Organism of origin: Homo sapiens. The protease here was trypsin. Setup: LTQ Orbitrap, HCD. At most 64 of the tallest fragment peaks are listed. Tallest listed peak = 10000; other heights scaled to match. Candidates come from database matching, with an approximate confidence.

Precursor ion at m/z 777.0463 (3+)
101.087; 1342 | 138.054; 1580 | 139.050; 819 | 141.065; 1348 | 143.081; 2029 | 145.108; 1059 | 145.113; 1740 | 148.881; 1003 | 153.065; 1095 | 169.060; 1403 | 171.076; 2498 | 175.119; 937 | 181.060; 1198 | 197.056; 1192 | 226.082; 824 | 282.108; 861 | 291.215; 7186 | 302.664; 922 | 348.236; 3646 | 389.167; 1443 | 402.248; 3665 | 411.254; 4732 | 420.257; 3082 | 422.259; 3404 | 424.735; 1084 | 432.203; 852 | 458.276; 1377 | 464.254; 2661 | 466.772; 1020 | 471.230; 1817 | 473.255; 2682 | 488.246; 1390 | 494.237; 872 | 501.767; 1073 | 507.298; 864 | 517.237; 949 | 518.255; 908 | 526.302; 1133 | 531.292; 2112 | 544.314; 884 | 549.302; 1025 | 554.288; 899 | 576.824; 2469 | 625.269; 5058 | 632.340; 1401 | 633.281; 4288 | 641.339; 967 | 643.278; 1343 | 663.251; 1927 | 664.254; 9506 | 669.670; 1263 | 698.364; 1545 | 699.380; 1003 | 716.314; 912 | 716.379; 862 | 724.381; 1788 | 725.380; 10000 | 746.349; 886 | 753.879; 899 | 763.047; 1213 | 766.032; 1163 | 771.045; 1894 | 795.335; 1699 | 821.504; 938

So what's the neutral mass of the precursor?
Using (m/z − 1.00728) × 3, the mass is 2328.117 Da.

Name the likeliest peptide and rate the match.
  (itraq4)-MQNDTAENETTEK(itraq4)EEK(itraq4): 99%

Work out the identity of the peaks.
- 291.215: y1
- 402.248: y2-H2O
- 411.254: y4^2
- 420.257: y2
- 466.772: y5-H2O^2
- 518.255: b3
- 526.302: y6^2
- 531.292: y3-H2O
- 549.302: y3
- 576.824: y7^2
- 632.340: y8-H2O^2
- 633.281: b4
- 641.339: y8^2
- 698.364: y9^2
- 716.314: b5-H2O
- 753.879: y10-H2O^2
- 771.045: precursor-H2O^3
- 821.504: y4

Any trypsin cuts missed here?
The missed-cleavage count is 1, with no cut after K13.